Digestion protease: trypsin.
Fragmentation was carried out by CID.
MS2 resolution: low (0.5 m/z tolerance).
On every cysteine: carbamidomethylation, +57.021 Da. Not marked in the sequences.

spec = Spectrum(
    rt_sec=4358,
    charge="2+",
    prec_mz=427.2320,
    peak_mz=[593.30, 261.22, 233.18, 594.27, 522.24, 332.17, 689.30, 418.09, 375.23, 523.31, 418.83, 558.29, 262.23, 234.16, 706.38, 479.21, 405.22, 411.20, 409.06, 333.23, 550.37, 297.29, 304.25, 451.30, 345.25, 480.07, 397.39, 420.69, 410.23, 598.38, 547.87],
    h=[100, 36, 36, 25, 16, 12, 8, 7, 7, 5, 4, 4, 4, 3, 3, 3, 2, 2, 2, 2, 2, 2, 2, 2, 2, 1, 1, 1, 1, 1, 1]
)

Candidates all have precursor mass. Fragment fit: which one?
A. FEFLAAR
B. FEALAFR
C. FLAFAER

Answer: C

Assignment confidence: very high, 99%
Assigned peaks: 375.23 is y3+ | 522.24 is y4+ | 593.30 is y5+ | 706.38 is y6+ | 261.22 is b2+ | 332.17 is b3+ | 479.21 is b4+ | 689.30 is y6-NH3+ | 233.18 is a2+ | 523.31 is y4+ iso1 | 594.27 is y5+ iso1